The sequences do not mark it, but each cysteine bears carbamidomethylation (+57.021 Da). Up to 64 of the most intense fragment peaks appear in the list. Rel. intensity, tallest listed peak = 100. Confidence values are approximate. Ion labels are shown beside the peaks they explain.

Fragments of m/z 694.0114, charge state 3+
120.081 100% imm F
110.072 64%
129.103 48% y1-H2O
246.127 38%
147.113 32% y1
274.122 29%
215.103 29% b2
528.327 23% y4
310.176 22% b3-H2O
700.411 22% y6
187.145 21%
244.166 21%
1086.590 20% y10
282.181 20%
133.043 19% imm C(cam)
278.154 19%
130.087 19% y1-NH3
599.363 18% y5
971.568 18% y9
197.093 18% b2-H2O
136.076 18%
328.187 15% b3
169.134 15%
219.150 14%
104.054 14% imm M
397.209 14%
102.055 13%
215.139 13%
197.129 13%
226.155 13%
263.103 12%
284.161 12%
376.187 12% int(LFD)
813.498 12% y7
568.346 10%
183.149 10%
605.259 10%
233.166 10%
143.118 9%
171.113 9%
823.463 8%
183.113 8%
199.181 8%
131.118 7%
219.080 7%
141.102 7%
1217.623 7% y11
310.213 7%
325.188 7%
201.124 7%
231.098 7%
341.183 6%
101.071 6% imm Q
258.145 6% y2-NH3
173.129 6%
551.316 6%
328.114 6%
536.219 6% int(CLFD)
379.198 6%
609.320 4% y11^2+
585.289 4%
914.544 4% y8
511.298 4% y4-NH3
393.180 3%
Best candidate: [+42.0106]-ATLCLFDMDGTLTAPRQK (very high)
Calculated mass: 2079.0129 Da; Mass error: -0.3 ppm; Explained intensity: 48%; Bonds covered: 11 of 17; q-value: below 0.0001; Protein: Phosphomannomutase 2 (Pmm2, Q9Z2M7); Position in protein: 2-19; Precursor neutral mass: 2079.012 Da; Residues the ladder does not order: A1-T2, C4-D7, P15-Q17

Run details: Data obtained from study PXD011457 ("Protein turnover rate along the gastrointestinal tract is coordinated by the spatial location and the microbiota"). The sample is from Mus musculus. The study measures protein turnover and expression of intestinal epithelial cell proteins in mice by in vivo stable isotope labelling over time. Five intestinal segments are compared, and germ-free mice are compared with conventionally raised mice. The enzyme used for digestion was trypsin. Ions fragmented via HCD.